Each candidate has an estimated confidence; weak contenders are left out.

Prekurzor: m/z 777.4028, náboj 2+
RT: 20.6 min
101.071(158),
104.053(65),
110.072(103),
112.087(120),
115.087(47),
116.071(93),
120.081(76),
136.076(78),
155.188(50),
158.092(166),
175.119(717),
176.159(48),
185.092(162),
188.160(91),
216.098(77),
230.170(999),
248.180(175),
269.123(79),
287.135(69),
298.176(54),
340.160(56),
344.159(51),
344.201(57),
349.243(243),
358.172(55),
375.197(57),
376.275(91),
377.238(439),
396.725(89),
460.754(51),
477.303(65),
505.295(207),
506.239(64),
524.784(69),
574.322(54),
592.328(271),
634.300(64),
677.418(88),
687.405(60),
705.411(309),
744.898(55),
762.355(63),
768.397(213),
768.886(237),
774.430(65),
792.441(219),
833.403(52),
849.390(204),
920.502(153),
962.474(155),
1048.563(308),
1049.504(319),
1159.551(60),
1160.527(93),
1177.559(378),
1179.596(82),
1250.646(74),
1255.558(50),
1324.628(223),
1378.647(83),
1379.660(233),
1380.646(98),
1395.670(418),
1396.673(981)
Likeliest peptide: [TMT6plex]-FQSLSQQMAER
Match confidence: 0.99
Modified residues: a TMT 6/10/11-plex tag on the N-terminus
Calculated monoisotopic mass: 1552.7871 Da
Error: +2.6 ppm
Explained intensity: 66%
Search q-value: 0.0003
Source protein: Microtubule actin crosslinking factor 1 (MACF1, A0A8V0Z4R2)
Position in protein: 3976-3986
Precursor neutral mass: 1552.791 Da
Peak assignments:
* 175.119 = y1
* 375.197 = y3
* 506.239 = y4
* 634.300 = y5
* 762.355 = y6
* 849.390 = y7
* 962.474 = y8
* 1049.504 = y9
* 1177.559 = y10
* 377.238 = b1
* 505.295 = b2
* 592.328 = b3
* 705.411 = b4
* 792.441 = b5
* 920.502 = b6
* 1048.563 = b7
* 1179.596 = b8
* 1250.646 = b9
* 158.092 = y1-NH3
* 287.135 = y2-NH3
* 358.172 = y3-NH3
* 1159.551 = y10-H2O
* 1160.527 = y10-NH3
* 574.322 = b3-H2O
* 687.405 = b4-H2O
* 774.430 = b5-H2O
* 349.243 = a1
* 477.303 = a2
* 677.418 = a4
* 768.397 = prec-H2O 2+
* 768.886 = prec-NH3 2+
* 216.098 = int. QS
* 101.071 = immonium Q
* 104.053 = immonium M
* 112.087 = immonium R-NH3
* 120.081 = immonium F
* 230.170 = whole tag

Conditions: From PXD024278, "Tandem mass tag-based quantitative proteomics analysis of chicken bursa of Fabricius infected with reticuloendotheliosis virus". Sample origin: Gallus gallus. Conditions of this sample: strain: specific-pathogen-free chicken; material: bursa of Fabricius; fraction: 8. The protein sample was treated with trypsin for digestion. The instrument was Q Exactive Plus, and the fragmentation method was HCD.